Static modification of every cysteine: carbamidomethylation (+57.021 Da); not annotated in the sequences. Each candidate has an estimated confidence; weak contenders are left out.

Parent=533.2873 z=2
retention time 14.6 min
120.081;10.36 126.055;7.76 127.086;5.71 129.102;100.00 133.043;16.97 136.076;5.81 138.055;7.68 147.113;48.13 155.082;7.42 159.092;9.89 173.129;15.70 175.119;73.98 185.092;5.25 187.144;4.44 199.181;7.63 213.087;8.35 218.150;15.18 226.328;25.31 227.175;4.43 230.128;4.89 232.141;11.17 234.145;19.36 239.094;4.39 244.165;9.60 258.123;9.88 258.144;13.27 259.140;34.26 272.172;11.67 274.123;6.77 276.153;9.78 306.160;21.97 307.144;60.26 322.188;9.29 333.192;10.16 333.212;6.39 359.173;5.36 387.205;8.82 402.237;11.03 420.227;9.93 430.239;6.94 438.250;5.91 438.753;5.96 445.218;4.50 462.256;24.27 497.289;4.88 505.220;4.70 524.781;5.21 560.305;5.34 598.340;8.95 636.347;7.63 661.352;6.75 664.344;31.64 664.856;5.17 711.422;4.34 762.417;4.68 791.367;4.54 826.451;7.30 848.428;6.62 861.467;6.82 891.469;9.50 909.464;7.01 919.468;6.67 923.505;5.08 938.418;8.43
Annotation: 129.102 (y_1-18), 147.113 (y_1), 218.150 (y_2), 306.160 (y_6-17^2+), 402.237 (y_4), 438.250 (b_4), 524.781 (parent-17^2+), 636.347 (a_6), 664.344 (b_6), 848.428 (b_8), 891.469 (y_9-18), 909.464 (y_9), 919.468 (b_9)
Peptide matches:
1. RPPSPEPSAK (99%)
Molecular formula: C46H76N14O15
Calculated monoisotopic mass: 1064.5615 Da
Precursor error: -1.3 ppm
Share of listed intensity explained: 32%
Bonds covered: 5 of 9
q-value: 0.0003
Taxon: Rattus norvegicus

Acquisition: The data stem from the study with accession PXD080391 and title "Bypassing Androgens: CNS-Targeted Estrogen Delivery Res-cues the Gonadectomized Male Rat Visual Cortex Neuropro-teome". Source organism: Rattus norvegicus. The sample: strain: Brown Norway; material: visual cortex. Enzymatic digestion was performed using trypsin. The experiment used Orbitrap Exploris 480 as its mass spectrometer.